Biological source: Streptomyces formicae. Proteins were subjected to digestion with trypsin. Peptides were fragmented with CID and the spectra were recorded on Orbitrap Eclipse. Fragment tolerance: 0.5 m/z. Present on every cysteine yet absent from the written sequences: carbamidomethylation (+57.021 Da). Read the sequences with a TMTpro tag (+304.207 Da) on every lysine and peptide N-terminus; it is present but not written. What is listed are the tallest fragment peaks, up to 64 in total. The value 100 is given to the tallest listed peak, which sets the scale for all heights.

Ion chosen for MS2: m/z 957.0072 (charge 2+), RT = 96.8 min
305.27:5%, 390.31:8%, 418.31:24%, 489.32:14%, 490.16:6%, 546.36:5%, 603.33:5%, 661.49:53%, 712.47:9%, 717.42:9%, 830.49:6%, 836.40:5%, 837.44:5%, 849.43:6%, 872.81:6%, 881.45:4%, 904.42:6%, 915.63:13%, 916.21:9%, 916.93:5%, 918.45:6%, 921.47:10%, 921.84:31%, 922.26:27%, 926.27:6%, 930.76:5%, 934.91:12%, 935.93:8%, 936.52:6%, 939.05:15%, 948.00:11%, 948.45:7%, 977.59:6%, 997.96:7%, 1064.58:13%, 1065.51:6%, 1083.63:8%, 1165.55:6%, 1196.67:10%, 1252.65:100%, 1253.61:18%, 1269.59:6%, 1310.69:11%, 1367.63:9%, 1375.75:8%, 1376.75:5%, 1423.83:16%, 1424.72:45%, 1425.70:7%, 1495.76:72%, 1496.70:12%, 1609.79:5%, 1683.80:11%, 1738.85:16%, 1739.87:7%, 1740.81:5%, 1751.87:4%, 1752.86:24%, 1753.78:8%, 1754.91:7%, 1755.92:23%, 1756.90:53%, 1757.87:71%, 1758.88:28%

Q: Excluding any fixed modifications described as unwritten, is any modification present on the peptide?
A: No.

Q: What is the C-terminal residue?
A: Arginine [R].

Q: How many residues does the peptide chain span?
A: Length: 14 residues.

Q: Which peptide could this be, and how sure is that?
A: LAGDSTSFLNLWER
Confidence: 99%
Other possibilities: -

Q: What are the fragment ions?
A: {"390.31": "a1+", "418.31": "b1+", "489.32": "b2+", "546.36": "b3+", "603.33": "y4+", "661.49": "b4+", "717.42": "y5+", "830.49": "y6+", "849.43": "b6+", "918.45": "b7-H2O+", "936.52": "b7+", "948.00": "prec-H2O++", "977.59": "y7+", "1064.58": "y8+", "1083.63": "b8+", "1165.55": "y9+", "1196.67": "b9+", "1252.65": "y10+", "1253.61": "y10+ M+1", "1310.69": "b10+", "1367.63": "y11+", "1423.83": "b11+", "1424.72": "y12+", "1425.70": "y12+ M+1", "1495.76": "y13+", "1496.70": "y13+ M+1", "1609.79": "b12+", "1738.85": "b13+", "1739.87": "b13+ M+1"}

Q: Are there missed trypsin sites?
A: The peptide contains none.